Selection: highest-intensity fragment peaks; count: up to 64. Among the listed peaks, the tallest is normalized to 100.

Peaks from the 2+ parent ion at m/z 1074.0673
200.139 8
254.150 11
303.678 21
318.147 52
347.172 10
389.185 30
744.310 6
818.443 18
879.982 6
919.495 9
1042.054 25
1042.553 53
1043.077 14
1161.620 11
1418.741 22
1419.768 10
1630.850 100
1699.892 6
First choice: GLM[+15.9949]AKPDGSIIETPITANFR (fairly confident)
Mods: oxidation on M3
Formula: C94H155N25O30S
Calculated monoisotopic mass: 2146.1092 Da
Precursor error: +5.0 ppm
Share of listed intensity explained: 86%
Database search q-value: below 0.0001
Measured neutral mass: 2146.120 Da
Peak annotations:
200.139,AK internal
254.150,b3-CH4SO
318.147,b3
347.172,M[+15.9949]AK internal
389.185,b4
818.443,y7
879.982,y16++
919.495,y8
1042.054,prec-CH4SO++
1042.553,prec-CH4SO++ isotope
1161.620,y10
1418.741,y13
1630.850,y15

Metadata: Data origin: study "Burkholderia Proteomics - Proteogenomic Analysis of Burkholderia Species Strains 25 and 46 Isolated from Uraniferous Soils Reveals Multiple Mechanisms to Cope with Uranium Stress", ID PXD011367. The sample was prepared from Burkholderia sp. H5.7(2011). Experimental condition: strain: SRS-46; genome: SAMN08567954; material: cells; treatment: untreated (no uranium); dose: 0 µM uranium; time: 1 day; medium: 4 M medium with 0.04% yeast extract. For digestion, trypsin was used. Source instrument: Q Exactive.